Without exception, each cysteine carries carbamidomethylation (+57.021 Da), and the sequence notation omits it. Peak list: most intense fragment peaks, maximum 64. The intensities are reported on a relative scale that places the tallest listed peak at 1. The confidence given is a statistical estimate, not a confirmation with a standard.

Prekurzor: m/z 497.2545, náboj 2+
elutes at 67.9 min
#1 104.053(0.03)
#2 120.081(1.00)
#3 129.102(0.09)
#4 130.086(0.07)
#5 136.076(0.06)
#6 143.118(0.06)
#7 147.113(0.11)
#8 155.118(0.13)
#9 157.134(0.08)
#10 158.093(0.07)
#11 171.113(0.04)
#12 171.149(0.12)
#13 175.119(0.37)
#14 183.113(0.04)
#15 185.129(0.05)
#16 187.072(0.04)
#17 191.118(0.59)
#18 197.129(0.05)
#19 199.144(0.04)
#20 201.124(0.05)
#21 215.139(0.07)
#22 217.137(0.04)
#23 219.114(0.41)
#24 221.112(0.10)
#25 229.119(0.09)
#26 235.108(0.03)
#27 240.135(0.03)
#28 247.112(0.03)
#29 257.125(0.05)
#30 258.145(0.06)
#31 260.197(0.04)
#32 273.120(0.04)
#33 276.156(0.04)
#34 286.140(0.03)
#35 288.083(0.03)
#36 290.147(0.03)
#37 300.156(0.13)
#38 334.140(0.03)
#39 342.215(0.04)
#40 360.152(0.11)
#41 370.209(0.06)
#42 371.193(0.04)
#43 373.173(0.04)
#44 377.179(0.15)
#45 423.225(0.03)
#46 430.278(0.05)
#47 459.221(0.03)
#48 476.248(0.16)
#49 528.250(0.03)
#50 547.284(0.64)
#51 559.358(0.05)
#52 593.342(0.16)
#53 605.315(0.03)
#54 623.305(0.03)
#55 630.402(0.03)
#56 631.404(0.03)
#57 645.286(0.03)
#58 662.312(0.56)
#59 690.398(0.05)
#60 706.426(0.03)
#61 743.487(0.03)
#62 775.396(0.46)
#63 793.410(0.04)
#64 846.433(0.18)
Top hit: FALDAVSDR (secure, 99%)
Mods: none
Formula: C43H68N12O15
Monoisotopic mass: 992.4927 Da
Precursor error: +1.7 ppm
Cleavages seen: 8 of 8
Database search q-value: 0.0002
Precursor neutral mass: 992.494 Da
Fragment matches: y1 +R = 175.119, y2 +D = 290.147, y3 +S = 377.179, y4 +V = 476.248, y5 +A = 547.284, y6 +D = 662.312, y7 +L = 775.396, y8 +A = 846.433, b2 +FA = 219.114, y1-NH3 = 158.093, y2-NH3 = 273.120, y3-NH3 = 360.152, y4-NH3 = 459.221, y6-NH3 = 645.286, a2 = 191.118, internal-AV-CO = 143.118, internal-AL-CO = 157.134, internal-AV = 171.113, internal-AL = 185.129, internal-DA = 187.072, internal-LD-CO = 201.124, internal-LD = 229.119, internal-AVS-H2O = 240.135, internal-AVS = 258.145, internal-DAV = 286.140, internal-ALD = 300.156, internal-ALDA = 371.193, internal-DAVS = 373.173, Imm-F = 120.081

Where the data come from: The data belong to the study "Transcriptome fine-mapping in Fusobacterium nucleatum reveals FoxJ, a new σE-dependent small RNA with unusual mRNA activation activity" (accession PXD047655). The sample was prepared from Fusobacterium nucleatum subsp. nucleatum ATCC 23726. Recorded for this sample: strain: ATCC 23726; material: cells; genome: NZ_CP028109.1. Proteolysis: trypsin. Fragmentation: HCD; instrument: Orbitrap Fusion.